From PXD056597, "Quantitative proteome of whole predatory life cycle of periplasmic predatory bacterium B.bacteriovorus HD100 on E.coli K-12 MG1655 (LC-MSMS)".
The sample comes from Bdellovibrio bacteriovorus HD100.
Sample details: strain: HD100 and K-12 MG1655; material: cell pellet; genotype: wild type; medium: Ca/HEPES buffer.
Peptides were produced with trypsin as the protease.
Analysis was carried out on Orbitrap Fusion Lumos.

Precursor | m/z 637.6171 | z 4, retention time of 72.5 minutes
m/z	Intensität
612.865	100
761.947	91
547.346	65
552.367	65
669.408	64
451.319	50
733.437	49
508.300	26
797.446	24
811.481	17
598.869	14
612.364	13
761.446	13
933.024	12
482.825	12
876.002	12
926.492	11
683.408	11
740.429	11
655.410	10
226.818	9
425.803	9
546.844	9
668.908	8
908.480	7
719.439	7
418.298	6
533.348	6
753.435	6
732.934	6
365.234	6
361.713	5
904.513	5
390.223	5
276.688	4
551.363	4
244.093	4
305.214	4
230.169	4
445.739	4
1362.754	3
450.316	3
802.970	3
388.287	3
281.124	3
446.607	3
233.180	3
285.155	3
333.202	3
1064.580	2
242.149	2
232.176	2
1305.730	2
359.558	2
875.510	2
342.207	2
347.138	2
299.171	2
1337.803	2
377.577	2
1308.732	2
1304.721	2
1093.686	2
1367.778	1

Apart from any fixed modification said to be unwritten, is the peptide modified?
Yes, the following: a TMTpro tag on the N-terminus, a TMTpro tag on K2 and a TMTpro tag on K15.

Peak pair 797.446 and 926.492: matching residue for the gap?
Measured gap 129.046 versus residue mass 129.043: a match to glutamate (E).

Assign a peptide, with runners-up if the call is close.
(tmtpro)-IK(tmtpro)NEMLQGVEGGMTK(tmtpro) (high, 99%)

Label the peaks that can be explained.
LQ internal	242.149
NE internal	244.093
y2++	276.688
QGV internal	285.155
LQG internal	299.171
cleaved tag	305.214
y3-H2O++	333.202
y3++	342.207
GGMT internal	347.138
y4-H2O++	361.713
y5-H2O++	390.223
b1	418.298
b2++	425.803
y1	451.319
b3++	482.825
b4++	547.346
y2	552.367
b5++	612.865
b6++	669.408
y3	683.408
b7++	733.437
y4	740.429
b8-NH3++	753.435
b8++	761.947
y5	797.446
b9-NH3++	802.970
b9++	811.481
b10++	876.002
b11++	904.513
y6-H2O	908.480
y6	926.492
b12++	933.024
y8-H2O	1064.580
b4	1093.686
b6	1337.803

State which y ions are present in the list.
y1, y2, y3, y4, y5 and y6.

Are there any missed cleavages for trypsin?
Yes; the enzyme missed 1, after K2.